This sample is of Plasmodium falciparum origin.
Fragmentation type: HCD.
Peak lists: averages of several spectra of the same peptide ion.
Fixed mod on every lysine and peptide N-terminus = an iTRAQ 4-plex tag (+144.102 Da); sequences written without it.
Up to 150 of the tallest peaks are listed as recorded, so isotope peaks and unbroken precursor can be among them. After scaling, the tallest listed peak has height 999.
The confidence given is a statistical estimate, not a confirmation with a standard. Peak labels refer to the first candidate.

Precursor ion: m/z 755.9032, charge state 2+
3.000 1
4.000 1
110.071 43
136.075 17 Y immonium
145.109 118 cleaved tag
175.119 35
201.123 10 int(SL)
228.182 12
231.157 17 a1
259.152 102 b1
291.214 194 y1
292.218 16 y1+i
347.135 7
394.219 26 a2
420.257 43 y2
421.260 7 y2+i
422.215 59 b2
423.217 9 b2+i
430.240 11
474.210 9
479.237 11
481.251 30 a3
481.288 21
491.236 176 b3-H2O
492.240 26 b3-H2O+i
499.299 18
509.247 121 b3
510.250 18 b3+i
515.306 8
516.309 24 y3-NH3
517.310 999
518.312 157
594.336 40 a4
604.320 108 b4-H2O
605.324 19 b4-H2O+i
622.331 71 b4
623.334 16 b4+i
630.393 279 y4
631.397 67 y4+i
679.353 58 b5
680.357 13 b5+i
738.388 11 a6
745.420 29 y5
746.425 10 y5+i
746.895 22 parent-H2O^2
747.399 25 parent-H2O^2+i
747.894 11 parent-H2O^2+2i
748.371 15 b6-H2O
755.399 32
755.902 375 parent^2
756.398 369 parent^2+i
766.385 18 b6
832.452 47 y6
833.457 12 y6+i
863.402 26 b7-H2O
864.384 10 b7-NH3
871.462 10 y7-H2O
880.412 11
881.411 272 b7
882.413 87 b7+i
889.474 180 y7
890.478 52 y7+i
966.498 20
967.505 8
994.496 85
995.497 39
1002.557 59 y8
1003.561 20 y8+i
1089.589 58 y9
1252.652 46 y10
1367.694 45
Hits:
1. NYSLGSDPLEK	50%
2. NYSLGSPDLEK	25%